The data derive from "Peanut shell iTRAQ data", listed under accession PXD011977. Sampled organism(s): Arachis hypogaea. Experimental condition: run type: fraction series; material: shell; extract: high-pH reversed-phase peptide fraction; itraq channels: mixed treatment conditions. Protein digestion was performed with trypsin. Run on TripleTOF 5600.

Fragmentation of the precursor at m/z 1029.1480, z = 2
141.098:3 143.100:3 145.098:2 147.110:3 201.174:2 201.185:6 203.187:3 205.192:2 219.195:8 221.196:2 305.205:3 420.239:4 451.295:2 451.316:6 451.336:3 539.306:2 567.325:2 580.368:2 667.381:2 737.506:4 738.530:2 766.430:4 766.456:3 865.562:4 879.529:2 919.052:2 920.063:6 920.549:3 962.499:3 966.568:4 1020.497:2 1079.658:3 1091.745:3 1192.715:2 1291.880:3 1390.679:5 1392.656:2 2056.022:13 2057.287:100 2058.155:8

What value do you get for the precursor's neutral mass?
2056.281 Da, from (m/z − 1.00728) × 2.

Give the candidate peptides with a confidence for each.
1) [+304.2054]-K[+304.2054]QILSIWEK[+304.2054]	confident

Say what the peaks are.
451.316 is y1, 580.368 is y2, 737.506 is b1, 766.430 is y3, 865.562 is b2, 879.529 is y4, 966.568 is y5, 1079.658 is y6, 1091.745 is b4, 1192.715 is y7, 1291.880 is b6, 2057.287 is precursor

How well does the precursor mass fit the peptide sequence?
The calculated value is m/z 1029.1479, and the resulting error is +0.1 ppm.

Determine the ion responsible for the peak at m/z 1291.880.
The annotation at m/z 1291.880 is b6, which stands for the first 6 residues (KQILSI), charge 1+.